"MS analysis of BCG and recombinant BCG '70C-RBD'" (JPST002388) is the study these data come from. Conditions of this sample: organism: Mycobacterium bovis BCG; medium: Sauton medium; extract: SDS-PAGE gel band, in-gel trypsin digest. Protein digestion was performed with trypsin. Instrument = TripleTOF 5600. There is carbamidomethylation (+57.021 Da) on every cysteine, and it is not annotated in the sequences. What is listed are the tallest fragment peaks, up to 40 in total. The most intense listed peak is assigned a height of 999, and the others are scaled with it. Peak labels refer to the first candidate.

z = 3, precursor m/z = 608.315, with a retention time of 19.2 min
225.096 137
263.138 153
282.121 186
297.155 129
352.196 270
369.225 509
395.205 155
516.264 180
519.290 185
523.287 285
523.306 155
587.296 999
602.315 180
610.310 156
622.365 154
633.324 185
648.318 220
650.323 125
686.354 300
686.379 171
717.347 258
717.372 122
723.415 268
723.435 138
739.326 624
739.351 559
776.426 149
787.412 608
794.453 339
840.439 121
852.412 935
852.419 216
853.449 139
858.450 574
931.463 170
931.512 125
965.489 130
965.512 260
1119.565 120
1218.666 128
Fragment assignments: y3 +PPR 369.225, y4 +M[+15.9949] 516.264, y5 +A 587.296, y6 +V 686.354, y7 +T 787.412, y8 +A 858.450, b2 +SH 225.096, b3 +G 282.121, b4 +L 395.205, b7 +ASG 610.310, b8 +E 739.326, b9 +L 852.419, b10 +I 965.512, y3-NH3 352.196, y5-CH4SO 523.306, y6-CH4SO 622.365, y7-CH4SO 723.415, y8-CH4SO 794.453, y8-H2O 840.439, b12-H2O 1119.565, b13-H2O 1218.666, precursor-H2O+++ 602.315
Proposed peptides:
* SHGLASGELIATVAM[+15.9949]PPR 0.90
Modified residues: oxidation on M15 | Molecular formula: C78H131N23O25S | Calculated monoisotopic mass: 1821.9407 Da | Share of listed intensity explained: 61%